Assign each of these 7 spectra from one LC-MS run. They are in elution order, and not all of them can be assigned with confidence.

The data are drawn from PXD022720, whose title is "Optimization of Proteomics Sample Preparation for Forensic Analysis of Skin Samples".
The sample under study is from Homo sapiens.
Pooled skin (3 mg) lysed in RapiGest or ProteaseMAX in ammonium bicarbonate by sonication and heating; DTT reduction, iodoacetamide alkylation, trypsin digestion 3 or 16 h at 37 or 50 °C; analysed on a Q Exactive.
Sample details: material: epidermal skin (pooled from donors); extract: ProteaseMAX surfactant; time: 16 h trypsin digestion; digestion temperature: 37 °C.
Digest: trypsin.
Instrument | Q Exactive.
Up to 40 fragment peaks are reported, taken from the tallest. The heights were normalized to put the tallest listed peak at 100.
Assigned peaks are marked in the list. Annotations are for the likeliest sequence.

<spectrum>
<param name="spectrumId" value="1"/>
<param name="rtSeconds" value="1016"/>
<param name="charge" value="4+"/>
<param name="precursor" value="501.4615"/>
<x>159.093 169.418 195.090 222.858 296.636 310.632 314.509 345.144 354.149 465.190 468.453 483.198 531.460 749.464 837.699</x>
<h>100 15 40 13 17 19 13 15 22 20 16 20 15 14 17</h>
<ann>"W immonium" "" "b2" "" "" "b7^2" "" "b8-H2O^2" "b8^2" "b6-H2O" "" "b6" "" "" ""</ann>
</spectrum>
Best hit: HGSGSGHSSSYGQHGSGSGWS (tentative)
Neutral mass: 2001.817 Da

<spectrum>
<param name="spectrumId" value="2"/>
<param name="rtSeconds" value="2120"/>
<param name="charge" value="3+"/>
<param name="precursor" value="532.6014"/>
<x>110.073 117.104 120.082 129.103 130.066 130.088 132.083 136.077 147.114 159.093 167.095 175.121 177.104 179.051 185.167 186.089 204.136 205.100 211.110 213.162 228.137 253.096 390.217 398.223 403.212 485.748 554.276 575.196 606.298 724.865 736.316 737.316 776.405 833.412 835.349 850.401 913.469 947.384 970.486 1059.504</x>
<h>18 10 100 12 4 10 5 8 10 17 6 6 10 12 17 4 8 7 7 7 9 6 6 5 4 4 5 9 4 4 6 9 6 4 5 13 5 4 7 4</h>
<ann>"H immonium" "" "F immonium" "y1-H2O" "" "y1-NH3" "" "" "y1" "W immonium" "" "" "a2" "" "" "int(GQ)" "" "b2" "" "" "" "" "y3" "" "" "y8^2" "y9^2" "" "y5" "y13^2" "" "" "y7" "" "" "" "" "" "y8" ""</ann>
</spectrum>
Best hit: FGQGVHH[+57.0215]GLSEGWK (leaning)
Neutral mass: 1594.782 Da

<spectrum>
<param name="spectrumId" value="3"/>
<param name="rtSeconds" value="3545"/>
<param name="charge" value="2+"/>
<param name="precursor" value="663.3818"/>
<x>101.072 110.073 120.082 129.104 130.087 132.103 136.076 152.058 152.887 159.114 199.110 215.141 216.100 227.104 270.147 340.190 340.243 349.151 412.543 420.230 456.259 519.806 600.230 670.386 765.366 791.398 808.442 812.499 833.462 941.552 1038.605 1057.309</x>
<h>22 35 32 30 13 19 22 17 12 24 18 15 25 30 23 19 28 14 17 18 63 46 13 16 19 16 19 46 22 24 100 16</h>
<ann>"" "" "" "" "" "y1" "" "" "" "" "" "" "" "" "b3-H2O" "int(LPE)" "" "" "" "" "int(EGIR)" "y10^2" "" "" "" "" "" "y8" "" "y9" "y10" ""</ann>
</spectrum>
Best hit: SSLPEGIRPGTVL (fairly confident)
Modifications: none
Intensity explained: 41%
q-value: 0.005
Protein's organism: Homo sapiens
Neutral mass: 1324.749 Da
Peptide ends: one end was not made by the enzyme
Order not fixed by the main ion series: S1-L3, G6-V12

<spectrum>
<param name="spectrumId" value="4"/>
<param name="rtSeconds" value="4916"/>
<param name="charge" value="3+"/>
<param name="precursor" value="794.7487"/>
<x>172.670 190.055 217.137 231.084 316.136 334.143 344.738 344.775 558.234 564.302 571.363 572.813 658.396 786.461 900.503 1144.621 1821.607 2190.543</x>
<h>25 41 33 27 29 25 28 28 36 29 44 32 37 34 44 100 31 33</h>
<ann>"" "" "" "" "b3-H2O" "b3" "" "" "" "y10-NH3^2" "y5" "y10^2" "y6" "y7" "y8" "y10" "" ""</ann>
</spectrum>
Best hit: MTTLVTVEAEYPFNQSPVVTR (fairly confident)
Modifications: none
Intensity explained: 57%
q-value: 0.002
Protein's organism: Homo sapiens
Neutral mass: 2381.224 Da
Peptide ends: one end was not made by the enzyme
Order not fixed by the main ion series: M1-T3, L4-Y11, P12-F13, P17-R21

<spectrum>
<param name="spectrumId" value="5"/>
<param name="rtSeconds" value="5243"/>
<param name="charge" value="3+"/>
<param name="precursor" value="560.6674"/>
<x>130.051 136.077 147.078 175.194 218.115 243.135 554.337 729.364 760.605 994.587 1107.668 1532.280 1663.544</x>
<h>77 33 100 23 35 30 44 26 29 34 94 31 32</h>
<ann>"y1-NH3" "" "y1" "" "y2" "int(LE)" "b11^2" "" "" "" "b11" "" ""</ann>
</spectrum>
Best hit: IGLVRPGTALELLEAQ (tentative)
Neutral mass: 1678.980 Da

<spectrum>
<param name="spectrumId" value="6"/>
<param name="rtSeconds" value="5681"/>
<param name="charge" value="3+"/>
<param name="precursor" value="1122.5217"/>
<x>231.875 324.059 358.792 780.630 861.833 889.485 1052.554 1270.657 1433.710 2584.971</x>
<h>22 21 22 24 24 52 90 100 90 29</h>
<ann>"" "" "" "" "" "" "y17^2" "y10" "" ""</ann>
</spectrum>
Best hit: YSDESGNMDFDNFISC[+57.0215]LVRLDAM[+15.9949]FRAFK picked at isotope +1 (tentative)
Neutral mass: 3364.543 Da (M+1 peak)

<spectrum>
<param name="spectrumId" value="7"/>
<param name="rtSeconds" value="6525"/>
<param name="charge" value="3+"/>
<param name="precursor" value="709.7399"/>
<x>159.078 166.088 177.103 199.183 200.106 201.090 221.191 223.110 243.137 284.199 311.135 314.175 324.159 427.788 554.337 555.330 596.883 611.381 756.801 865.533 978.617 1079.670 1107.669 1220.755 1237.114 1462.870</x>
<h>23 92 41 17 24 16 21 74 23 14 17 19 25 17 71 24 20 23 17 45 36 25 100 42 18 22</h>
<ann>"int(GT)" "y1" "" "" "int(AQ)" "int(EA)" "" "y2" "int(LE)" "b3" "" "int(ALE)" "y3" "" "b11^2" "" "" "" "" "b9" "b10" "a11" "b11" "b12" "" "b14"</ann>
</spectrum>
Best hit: IGLVRPGTALELLEAQAATGF (fairly confident)
Modifications: none
Intensity explained: 75%
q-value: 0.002
Protein's organism: Homo sapiens
Neutral mass: 2126.198 Da
Peptide ends: one end was not made by the enzyme
Order not fixed by the main ion series: I1-L3, V4-A9, L13-E14, A15-A18